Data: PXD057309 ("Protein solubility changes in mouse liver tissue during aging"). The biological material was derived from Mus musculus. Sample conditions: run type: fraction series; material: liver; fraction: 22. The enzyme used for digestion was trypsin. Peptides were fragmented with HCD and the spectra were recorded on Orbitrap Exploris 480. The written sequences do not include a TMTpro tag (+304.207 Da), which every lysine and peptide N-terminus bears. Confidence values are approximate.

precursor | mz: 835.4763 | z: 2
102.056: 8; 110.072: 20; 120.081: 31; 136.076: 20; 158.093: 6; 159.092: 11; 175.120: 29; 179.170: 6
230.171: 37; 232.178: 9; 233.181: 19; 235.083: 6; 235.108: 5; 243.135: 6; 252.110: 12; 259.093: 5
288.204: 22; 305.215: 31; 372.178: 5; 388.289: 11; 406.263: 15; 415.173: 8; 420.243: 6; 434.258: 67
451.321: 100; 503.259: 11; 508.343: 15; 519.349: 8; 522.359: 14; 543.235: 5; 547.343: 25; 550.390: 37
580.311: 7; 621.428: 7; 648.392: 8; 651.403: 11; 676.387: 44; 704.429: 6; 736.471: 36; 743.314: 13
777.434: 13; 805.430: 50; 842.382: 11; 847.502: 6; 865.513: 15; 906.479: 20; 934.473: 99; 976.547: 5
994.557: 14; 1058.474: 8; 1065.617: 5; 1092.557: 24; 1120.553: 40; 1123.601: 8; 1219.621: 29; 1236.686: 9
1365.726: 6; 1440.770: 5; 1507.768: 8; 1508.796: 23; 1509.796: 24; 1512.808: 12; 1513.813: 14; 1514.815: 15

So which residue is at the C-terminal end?
Lysine, i.e. K.

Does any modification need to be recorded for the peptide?
None to report.

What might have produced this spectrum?
ELEEEWVK (99%)

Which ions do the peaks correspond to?
y1 +K 451.321, y2 +V 550.390, y3 +W 736.471, y4 +E 865.513, y5 +E 994.557, y6 +E 1123.601, y7 +L 1236.686, b1 +E 434.258, b2 +L 547.343, b3 +E 676.387, b4 +E 805.430, b5 +E 934.473, b6 +W 1120.553, b7 +V 1219.621, y4-18 847.502, y5-18 976.547, a1 406.263, a2 519.349, a3 648.392, a4 777.434, a5 906.479, a6 1092.557, internal LE 243.135, internal EE 259.093, internal LEE 372.178, E immonium 102.056, W immonium 159.092, intact tag 305.215